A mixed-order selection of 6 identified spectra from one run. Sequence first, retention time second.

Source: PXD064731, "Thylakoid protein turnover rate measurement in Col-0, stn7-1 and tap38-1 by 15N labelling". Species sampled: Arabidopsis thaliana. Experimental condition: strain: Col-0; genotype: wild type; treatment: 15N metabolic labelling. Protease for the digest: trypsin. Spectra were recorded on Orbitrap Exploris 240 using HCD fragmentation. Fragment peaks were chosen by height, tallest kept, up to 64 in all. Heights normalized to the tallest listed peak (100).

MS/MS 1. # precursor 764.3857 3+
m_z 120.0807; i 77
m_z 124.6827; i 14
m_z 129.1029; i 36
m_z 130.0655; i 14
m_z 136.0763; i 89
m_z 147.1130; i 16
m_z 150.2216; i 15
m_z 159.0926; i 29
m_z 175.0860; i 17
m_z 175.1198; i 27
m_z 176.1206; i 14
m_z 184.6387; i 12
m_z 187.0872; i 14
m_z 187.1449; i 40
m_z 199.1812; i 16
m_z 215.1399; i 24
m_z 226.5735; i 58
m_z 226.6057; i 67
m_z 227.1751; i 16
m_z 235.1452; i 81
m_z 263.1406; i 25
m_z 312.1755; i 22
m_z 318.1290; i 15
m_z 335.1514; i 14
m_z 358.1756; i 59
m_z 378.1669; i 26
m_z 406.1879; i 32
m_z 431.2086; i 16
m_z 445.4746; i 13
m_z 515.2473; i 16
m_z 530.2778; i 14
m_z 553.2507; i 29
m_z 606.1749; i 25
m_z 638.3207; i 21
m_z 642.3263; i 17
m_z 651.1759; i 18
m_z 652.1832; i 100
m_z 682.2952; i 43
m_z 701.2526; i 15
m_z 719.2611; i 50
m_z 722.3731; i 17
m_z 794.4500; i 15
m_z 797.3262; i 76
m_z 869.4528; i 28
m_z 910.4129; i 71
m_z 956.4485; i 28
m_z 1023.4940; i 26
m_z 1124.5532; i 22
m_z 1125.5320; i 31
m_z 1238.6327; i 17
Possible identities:
1. YVDFITTDVLTLIDEFAC[Carbamidomethyl]R 0.99
Assignments: {"175.1198": "y1", "335.1514": "y2", "406.1879": "y3", "553.2507": "y4", "682.2952": "y5", "797.3262": "y6", "910.4129": "y7", "1023.4940": "y8", "1124.5532": "y9", "263.1406": "b2", "378.1669": "b3", "638.3207": "b5", "235.1452": "a2", "187.1449": "int. IT-28", "199.1812": "int. LI-28", "215.1399": "int. IT", "227.1751": "int. LI", "318.1290": "int. TTD", "120.0807": "imm(F)", "136.0763": "imm(Y)"}
Elution time: 110.4 minutes

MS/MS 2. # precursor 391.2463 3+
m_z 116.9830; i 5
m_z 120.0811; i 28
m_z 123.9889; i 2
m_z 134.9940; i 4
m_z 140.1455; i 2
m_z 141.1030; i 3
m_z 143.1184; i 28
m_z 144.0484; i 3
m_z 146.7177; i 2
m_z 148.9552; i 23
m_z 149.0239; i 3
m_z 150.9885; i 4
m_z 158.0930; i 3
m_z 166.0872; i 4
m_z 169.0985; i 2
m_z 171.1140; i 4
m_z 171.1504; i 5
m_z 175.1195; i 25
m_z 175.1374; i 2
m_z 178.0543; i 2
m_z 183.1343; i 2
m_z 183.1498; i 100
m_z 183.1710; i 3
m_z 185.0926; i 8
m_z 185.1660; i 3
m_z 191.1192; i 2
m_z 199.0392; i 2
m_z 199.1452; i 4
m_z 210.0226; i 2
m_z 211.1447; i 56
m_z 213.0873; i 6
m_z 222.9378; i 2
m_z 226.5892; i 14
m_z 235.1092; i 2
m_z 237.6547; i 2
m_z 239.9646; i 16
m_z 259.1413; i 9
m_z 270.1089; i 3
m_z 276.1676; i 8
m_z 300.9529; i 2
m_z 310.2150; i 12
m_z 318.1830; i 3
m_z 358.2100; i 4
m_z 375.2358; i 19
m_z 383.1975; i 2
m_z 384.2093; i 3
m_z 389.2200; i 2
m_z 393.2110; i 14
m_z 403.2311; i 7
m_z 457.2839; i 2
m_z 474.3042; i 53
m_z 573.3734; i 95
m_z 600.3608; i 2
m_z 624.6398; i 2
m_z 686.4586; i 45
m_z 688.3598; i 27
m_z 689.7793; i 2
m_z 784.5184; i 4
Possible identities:
1. GLFAPLVVVTR 0.99
Assignments: {"175.1195": "y1", "276.1676": "y2", "375.2358": "y3", "474.3042": "y4", "237.6547": "y4(2+)", "573.3734": "y5", "686.4586": "y6", "171.1140": "b2", "318.1830": "b3", "389.2200": "b4", "158.0930": "y1-17", "259.1413": "y2-17", "358.2100": "y3-17", "143.1184": "a2", "141.1030": "int. AP-28", "169.0985": "int. AP", "171.1504": "int. VV-28", "183.1498": "int. PL-28", "199.1452": "int. VV", "211.1447": "int. PL", "310.2150": "int. PLV", "120.0811": "imm(F)"}
Elution time: 63.0 minutes

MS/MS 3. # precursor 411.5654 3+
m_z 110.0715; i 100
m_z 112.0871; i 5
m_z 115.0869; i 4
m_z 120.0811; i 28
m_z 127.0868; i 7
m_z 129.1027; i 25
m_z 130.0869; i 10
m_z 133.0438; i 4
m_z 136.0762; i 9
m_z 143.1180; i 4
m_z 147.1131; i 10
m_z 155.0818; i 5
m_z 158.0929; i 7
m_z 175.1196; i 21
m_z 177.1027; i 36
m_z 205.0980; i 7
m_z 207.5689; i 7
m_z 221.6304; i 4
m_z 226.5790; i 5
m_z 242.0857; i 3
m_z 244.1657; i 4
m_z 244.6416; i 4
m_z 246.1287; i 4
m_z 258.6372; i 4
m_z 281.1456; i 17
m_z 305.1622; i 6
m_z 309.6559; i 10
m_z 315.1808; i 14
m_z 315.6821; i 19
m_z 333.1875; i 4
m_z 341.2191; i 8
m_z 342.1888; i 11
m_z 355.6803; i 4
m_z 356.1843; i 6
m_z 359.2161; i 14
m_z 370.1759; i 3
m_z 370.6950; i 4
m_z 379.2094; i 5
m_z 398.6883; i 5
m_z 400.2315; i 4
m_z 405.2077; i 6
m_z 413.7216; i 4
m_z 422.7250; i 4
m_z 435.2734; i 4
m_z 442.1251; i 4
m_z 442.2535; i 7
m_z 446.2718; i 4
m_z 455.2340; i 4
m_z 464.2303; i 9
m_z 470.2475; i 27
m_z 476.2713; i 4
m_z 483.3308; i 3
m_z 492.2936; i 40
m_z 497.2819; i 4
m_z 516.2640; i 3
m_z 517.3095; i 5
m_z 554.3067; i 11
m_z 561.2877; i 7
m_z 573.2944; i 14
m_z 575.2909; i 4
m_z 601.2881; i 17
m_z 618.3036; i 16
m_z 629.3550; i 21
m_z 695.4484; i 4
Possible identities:
1. HQLHLQSIEK 0.98
Assignments: {"147.1131": "y1", "476.2713": "y4", "359.2161": "y6(2+)", "379.2094": "b3", "516.2640": "b4", "258.6372": "b4(2+)", "629.3550": "b5", "315.1808": "b5(2+)", "422.7250": "b7(2+)", "129.1027": "y1-18", "130.0869": "y1-17", "370.6950": "b6-17(2+)", "413.7216": "b7-18(2+)", "110.0715": "imm(H)"}
Likely interfering peptide: RANQMHGLFR/3 at m/z 410.55, with y1 175.1196, b3 342.1888, y3 435.2734, b4 470.2475, y4 492.2936, b5 601.2881
Elution time: 18.0 minutes

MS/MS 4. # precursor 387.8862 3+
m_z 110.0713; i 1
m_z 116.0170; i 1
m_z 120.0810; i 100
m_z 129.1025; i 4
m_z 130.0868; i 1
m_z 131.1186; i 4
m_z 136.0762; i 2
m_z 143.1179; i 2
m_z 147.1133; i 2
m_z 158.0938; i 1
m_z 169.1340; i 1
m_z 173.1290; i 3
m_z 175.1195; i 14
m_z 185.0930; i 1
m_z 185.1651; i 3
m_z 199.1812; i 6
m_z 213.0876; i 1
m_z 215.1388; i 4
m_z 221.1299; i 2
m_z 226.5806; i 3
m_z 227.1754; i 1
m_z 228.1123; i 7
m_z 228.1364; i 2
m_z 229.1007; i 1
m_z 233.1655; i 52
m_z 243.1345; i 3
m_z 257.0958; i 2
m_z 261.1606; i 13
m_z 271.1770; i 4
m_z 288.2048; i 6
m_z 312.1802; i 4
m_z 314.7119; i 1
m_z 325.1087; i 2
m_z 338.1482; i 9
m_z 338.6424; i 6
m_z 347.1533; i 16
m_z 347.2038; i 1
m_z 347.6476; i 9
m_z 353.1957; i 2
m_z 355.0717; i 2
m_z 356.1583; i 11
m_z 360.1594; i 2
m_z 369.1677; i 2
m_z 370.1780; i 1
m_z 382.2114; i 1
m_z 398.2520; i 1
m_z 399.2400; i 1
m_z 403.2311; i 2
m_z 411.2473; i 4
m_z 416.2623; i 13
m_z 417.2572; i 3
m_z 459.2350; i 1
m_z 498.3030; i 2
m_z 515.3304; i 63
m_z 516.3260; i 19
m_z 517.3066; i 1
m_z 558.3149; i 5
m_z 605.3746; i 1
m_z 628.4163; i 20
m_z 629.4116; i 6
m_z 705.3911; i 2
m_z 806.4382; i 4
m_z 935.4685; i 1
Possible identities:
1. ILETFFVHR 0.99
Assignments: {"175.1195": "y1", "312.1802": "y2", "411.2473": "y3", "558.3149": "y4", "705.3911": "y5", "353.1957": "y5(2+)", "806.4382": "y6", "935.4685": "y7", "227.1754": "b2", "158.0938": "y1-17", "459.2350": "y7-18(2+)", "199.1812": "a2", "382.2114": "prec-17(3+)", "110.0713": "imm(H)", "120.0810": "imm(F)"}
Elution time: 41.3 minutes

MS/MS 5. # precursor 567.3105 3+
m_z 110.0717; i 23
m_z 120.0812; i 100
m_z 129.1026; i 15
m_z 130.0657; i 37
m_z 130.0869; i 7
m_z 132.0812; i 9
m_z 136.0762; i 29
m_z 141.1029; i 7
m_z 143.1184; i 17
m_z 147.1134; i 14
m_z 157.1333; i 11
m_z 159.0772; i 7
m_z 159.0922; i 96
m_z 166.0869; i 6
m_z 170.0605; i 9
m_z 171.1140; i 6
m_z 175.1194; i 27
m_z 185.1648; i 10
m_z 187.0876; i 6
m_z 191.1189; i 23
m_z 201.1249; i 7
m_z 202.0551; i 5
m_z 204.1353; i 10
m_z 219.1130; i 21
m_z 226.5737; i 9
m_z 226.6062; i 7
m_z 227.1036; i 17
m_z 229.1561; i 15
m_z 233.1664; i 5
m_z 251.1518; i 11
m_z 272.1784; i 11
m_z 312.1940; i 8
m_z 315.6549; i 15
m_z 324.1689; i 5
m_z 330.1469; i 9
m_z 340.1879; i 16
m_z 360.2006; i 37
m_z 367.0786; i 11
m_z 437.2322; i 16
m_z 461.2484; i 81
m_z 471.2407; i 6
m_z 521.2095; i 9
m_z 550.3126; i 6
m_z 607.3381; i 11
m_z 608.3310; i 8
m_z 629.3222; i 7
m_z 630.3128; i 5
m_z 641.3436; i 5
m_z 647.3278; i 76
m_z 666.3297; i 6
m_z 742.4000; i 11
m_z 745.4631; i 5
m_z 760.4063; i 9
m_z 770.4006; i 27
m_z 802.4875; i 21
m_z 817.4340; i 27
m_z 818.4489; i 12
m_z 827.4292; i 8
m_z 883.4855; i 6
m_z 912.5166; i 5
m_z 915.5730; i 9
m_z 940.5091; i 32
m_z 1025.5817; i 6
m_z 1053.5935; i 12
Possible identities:
1. WIHLGYIGLWTGQR 0.99
Assignments: {"175.1194": "y1", "360.2006": "y3", "461.2484": "y4", "647.3278": "y5", "324.1689": "y5(2+)", "760.4063": "y6", "817.4340": "y7", "437.2322": "b3", "550.3126": "b4", "607.3381": "b5", "770.4006": "b6", "883.4855": "b7", "940.5091": "b8", "1053.5935": "b9", "629.3222": "y5-18", "315.6549": "y5-17(2+)", "742.4000": "y6-18", "912.5166": "y8-18", "272.1784": "a2", "143.1184": "int. LG-28", "159.0772": "int. TG", "171.1140": "int. LG", "251.1518": "int. IH", "110.0717": "imm(H)", "136.0762": "imm(Y)", "159.0922": "imm(W)"}
Elution time: 63.8 minutes

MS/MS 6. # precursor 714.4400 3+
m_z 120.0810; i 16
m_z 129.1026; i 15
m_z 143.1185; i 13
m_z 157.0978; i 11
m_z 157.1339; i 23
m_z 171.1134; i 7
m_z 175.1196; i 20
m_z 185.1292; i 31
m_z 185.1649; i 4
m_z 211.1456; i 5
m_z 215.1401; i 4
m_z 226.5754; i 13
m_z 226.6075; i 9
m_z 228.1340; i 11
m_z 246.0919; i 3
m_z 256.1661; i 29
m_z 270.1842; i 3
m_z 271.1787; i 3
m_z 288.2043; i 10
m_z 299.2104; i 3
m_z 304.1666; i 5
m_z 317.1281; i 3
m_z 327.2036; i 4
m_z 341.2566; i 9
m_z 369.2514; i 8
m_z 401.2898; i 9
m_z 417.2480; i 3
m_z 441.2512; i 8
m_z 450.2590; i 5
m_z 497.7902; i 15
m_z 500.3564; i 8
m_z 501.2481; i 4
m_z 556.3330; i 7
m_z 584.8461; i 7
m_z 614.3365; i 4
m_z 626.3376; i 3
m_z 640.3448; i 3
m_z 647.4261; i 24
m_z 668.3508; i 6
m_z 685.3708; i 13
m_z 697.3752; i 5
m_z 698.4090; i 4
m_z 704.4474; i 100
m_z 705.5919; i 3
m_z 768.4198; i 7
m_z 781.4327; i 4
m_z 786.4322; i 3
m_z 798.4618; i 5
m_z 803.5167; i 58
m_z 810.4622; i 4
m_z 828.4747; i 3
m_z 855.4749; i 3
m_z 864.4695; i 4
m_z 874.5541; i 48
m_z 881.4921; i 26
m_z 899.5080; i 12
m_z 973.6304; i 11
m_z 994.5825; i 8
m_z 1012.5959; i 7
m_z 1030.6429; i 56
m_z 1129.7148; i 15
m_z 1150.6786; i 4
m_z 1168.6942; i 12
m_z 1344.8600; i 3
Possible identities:
1. IAAIMNALTLVGVAVGFVLLR 0.99
Assignments: {"175.1196": "y1", "288.2043": "y2", "401.2898": "y3", "500.3564": "y4", "647.4261": "y5", "704.4474": "y6", "803.5167": "y7", "874.5541": "y8", "973.6304": "y9", "1030.6429": "y10", "1129.7148": "y11", "185.1292": "b2", "256.1661": "b3", "369.2514": "b4", "614.3365": "b6", "685.3708": "b7", "798.4618": "b8", "899.5080": "b9", "1012.5959": "b10", "1168.6942": "b12", "271.1787": "y2-17", "668.3508": "b7-17", "781.4327": "b8-17", "881.4921": "b9-18", "994.5825": "b10-18", "1150.6786": "b12-18", "157.1339": "a2", "341.2566": "a4", "129.1026": "int. VG-28", "143.1185": "int. VA-28", "157.0978": "int. VG", "171.1134": "int. VA", "215.1401": "int. LT", "228.1340": "int. GVA", "246.0919": "int. MN", "270.1842": "int. LVG", "304.1666": "int. VGF", "317.1281": "int. MNA", "327.2036": "int. VGVA", "417.2480": "int. GFVL", "120.0810": "imm(F)"}
Elution time: 115.6 minutes